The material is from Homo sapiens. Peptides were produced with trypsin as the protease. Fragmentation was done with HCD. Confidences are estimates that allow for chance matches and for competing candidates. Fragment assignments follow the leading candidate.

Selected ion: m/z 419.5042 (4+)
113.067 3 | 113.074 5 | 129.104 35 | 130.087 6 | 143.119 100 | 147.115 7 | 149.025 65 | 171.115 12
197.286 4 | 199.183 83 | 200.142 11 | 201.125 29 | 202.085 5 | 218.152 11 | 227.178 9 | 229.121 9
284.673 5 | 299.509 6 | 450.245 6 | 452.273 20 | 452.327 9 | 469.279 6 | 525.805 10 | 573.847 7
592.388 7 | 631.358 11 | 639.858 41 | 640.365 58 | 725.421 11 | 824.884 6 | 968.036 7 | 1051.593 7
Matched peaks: 147.115: y1 +K, 218.152: y2 +A, 592.388: y5 +FVK, 525.805: y9++, 639.858: y11++ +DI, 227.178: b2 +II, 129.104: y1-H2O, 130.087: y1-NH3, 200.142: y2-H2O, 201.125: y2-NH3, 199.183: a2, 640.365: y11++ 13C
Putative peptide: IIGIDINSEKFVKAK
Confidence: very likely
Modifications: none
Formula: C77H131N19O22
Error: +9.6 ppm
Matched intensity: 50%
Backbone bonds with an ion: 6 of 14
Protein's organism: Homo sapiens
Precursor neutral mass: 1673.988 Da